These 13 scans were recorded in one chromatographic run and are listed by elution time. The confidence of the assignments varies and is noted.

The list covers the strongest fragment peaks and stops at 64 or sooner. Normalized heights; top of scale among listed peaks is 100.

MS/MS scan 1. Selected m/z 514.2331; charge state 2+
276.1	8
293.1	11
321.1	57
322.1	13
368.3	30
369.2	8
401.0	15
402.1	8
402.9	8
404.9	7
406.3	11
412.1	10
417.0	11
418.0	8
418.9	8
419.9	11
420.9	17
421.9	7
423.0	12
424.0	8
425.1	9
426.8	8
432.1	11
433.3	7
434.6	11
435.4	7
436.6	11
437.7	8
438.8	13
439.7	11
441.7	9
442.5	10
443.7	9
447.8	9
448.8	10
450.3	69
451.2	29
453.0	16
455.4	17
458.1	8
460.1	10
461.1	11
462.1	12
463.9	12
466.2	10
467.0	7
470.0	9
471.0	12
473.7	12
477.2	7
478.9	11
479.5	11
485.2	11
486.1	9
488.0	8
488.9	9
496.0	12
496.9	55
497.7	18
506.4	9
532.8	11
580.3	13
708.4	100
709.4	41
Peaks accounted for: -
Peptide call: unknown

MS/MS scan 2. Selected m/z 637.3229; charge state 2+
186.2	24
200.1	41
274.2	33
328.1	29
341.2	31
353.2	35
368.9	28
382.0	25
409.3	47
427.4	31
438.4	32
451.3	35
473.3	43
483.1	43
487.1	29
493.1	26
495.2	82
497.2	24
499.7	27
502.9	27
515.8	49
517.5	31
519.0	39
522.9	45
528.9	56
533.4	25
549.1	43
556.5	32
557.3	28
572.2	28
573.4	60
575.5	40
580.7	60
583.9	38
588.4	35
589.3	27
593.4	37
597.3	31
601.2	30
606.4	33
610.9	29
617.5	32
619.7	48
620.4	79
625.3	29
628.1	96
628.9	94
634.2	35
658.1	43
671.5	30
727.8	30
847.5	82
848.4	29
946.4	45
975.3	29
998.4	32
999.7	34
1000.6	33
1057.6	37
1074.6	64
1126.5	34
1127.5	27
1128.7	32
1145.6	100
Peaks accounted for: y6 634.2; y8 +NV 847.5; y9 +V 946.4; y10 +Q 1074.6; y11 +A 1145.6; y11++ 573.4; b2 +KA 200.1; b3 +Q 328.1; b4 +V 427.4; b4-H2O 409.3; parent-H2O++ 628.1; y8 isotope 848.4
Peptide call: KAQVNVDDGAEK, probability 90%

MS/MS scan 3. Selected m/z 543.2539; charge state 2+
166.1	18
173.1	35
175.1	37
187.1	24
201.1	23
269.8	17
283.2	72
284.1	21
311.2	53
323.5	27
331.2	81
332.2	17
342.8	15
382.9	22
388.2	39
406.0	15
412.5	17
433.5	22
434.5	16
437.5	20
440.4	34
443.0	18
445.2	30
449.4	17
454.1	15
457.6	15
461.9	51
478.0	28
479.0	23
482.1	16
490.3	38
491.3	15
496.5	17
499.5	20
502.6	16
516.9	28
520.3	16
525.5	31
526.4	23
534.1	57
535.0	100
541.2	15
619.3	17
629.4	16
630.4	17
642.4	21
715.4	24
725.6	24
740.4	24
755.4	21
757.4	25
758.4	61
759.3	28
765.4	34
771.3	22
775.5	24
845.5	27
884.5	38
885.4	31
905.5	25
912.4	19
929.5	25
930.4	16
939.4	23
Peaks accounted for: y1 +R 175.1; y2 +R 331.2; y6 775.5; y6++ 388.2; y7++ +F 461.9; b2 +YF 311.2; b3 +E 440.4; b6 +EAD 755.4; y6-H2O 757.4; a2 283.2; parent-H2O++ 534.1
Peptide call: YFEEADRR, probability 85%

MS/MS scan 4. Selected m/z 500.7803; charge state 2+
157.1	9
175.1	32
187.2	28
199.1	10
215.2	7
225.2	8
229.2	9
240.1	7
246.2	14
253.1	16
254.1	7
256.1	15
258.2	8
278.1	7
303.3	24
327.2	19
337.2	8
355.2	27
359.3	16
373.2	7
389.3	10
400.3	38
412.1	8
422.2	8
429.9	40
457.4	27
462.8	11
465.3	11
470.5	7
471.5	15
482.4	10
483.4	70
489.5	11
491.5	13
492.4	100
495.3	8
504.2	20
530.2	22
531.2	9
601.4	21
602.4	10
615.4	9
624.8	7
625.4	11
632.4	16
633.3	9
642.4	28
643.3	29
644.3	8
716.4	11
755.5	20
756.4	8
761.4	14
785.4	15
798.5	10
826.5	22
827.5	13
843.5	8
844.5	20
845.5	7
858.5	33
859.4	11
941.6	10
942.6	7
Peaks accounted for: y1 +R 175.1; y2 +A 246.2; y3 +L 359.3; y5 +LE 601.4; y6 +D 716.4; y7 +Q 844.5; b3 +RQD 400.3; b5 +LE 642.4; b6 +L 755.5; b7 +A 826.5; y1-H2O 157.1; y2-NH3 229.2; y4-H2O 470.5; b4-H2O 495.3; b5-NH3 625.4; a7 798.5; y5 isotope 602.4; b6 isotope 756.4; y7 isotope 845.5
Peptide call: RQDLELAR, probability 85%

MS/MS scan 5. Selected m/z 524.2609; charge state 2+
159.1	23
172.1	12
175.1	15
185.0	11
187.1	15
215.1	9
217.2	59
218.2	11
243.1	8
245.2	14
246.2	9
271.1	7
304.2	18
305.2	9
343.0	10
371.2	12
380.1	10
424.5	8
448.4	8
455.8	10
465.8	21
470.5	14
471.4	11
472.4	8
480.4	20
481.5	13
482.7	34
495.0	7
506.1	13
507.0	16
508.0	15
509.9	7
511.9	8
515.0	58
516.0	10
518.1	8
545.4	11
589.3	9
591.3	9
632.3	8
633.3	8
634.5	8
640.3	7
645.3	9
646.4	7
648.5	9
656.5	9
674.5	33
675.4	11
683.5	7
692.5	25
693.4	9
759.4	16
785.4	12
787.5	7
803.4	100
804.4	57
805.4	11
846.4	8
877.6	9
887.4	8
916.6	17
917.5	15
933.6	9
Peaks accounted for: -
Peptide call: no reliable match

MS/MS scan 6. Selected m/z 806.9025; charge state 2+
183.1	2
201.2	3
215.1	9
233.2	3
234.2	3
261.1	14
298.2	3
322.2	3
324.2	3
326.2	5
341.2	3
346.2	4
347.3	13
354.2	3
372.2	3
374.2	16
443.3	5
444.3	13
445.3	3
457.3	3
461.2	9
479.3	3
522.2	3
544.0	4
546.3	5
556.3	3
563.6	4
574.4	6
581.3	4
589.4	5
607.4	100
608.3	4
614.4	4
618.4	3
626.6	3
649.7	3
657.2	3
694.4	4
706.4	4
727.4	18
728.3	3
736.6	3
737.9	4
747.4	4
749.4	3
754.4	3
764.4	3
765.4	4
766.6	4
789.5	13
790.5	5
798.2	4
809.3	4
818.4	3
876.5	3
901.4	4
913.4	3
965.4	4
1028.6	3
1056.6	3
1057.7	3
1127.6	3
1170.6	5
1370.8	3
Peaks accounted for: y3 +EAK 347.3; y4 +P 444.3; y5 +H 581.3; y6 +I 694.4; y7 +A 765.4; y9 +YQ 1056.6; y10 +N 1170.6; y12 +EA 1370.8; b3 +EIE 372.2; b4 +A 443.3; y2-NH3 201.2; y7-H2O 747.4; y7-H2O++ 374.2; y8-NH3 876.5; b3-H2O 354.2; b8-H2O 901.4; a2 215.1; y4 isotope 445.3
Peptide call: EIEANYQAIHPEAK, probability 99%

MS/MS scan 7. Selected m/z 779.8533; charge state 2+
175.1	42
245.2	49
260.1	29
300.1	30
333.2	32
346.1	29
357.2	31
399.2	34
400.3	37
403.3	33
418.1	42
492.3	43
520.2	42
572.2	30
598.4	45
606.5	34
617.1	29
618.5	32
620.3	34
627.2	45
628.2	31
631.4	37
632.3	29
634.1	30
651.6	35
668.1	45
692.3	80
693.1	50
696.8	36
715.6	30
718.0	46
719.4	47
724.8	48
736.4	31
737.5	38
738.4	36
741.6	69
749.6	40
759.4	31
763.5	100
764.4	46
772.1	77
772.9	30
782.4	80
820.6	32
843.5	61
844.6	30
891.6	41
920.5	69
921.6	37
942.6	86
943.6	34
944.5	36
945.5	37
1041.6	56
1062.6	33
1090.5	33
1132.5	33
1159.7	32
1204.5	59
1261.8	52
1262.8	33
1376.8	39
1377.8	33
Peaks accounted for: -
Peptide call: not identified

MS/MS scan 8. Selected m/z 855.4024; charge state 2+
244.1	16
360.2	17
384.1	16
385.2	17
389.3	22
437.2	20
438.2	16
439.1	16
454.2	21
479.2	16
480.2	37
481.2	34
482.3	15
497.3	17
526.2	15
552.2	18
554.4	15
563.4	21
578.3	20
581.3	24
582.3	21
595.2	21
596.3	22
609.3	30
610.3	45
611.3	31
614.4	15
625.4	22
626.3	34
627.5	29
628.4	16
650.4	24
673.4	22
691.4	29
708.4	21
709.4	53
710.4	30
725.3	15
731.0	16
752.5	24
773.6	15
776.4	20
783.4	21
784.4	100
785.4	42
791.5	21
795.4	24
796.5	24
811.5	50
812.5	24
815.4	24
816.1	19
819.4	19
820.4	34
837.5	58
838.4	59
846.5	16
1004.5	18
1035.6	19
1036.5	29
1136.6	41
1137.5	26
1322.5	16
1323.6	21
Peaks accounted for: y3 +LEK 389.3; y5 +SS 563.4; y6 +Q 691.4; y7 +E 820.4; y9 +NT 1035.6; y10 +T 1136.6; y11 +W 1322.5; b3 +GVS 244.1; y6-H2O 673.4; a5 360.2; parent-H2O++ 846.5; y10 isotope 1137.5
Peptide call: GVSGSWTNTEQSSLEK, probability 80%

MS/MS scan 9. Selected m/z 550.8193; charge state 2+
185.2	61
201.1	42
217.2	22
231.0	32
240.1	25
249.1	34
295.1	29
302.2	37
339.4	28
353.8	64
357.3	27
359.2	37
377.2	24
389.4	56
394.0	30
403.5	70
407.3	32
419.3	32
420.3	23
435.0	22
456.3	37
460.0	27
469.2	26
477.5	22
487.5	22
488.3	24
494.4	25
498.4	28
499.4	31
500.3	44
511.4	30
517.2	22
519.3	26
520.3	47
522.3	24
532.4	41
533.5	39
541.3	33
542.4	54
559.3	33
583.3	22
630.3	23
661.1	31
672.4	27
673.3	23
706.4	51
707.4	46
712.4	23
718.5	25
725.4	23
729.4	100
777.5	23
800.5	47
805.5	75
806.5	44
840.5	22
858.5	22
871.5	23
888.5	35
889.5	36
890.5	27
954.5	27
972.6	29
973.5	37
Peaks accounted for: -
Peptide call: unassigned

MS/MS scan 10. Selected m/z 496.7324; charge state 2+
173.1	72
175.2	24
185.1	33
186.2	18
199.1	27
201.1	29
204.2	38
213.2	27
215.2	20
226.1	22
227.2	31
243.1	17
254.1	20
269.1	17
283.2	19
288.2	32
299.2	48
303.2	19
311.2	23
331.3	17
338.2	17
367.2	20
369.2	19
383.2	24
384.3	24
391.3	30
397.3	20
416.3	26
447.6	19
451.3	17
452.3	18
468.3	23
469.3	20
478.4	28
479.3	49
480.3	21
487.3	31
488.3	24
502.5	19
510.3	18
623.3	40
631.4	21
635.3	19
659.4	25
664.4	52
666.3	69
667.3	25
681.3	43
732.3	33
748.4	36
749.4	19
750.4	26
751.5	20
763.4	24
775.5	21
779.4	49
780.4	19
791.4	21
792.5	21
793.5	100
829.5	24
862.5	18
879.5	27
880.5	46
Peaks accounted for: -
Peptide call: unidentified

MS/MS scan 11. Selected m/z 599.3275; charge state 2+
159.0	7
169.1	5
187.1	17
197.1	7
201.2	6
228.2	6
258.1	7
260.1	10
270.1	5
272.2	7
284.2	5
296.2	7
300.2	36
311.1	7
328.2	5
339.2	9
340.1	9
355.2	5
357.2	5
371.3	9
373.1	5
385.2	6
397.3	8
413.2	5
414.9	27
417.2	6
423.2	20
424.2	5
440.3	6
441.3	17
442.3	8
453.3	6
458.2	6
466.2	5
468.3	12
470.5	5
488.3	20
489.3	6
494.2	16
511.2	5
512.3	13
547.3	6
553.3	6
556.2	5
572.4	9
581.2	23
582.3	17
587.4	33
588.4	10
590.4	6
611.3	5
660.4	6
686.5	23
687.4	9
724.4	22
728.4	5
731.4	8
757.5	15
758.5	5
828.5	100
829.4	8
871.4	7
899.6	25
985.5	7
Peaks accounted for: y3 +IER 417.2; y4 +A 488.3; y5 +V 587.4; y6 +V 686.5; y7 +A 757.5; b4 441.3; b5 +A 512.3; b6 +V 611.3; b4-H2O 423.2; b5-H2O 494.2; a2 197.1; a4 413.2; parent-H2O++ 590.4; y4 isotope 489.3; y5 isotope 588.4; y6 isotope 687.4; y7 isotope 758.5
Peptide call: (-17.03)-QIDTAVVAIER, probability 95%

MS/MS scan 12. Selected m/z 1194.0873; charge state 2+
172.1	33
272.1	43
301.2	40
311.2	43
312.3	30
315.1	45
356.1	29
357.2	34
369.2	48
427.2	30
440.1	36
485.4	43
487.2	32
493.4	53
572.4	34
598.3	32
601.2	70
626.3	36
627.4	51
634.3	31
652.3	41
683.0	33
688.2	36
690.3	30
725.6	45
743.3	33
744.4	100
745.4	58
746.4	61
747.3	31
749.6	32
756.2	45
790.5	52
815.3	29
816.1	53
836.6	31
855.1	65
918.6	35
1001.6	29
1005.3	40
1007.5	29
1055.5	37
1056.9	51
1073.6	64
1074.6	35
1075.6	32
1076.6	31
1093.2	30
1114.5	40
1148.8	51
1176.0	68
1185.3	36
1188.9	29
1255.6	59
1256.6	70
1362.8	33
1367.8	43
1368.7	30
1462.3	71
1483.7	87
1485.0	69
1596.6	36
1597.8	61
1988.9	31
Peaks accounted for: -
Peptide call: no reliable match

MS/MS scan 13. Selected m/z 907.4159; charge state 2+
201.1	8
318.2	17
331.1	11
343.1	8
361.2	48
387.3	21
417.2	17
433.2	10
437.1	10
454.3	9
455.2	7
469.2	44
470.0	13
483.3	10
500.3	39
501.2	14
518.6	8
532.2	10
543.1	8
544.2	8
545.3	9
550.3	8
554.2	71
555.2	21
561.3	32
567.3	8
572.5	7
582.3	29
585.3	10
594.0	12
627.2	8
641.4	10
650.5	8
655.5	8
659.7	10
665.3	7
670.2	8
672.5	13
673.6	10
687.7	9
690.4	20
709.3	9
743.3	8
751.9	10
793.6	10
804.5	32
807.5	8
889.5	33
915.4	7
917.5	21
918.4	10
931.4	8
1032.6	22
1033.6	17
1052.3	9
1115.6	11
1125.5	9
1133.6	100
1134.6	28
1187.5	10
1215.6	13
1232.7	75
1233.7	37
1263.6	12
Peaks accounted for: -
Peptide call: none found

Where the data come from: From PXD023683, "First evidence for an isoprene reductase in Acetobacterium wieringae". Recorded for this sample: organism: enrichment culture (Acetobacterium wieringae and Comamonas sp.); material: cells; medium: H2/bicarbonate minimal medium; treatment: no isoprene; time: 10 days. The proteins were cleaved with trypsin. Fragmentation: HCD; instrument: Orbitrap Fusion Lumos. Fragment tolerance: 0.5 m/z.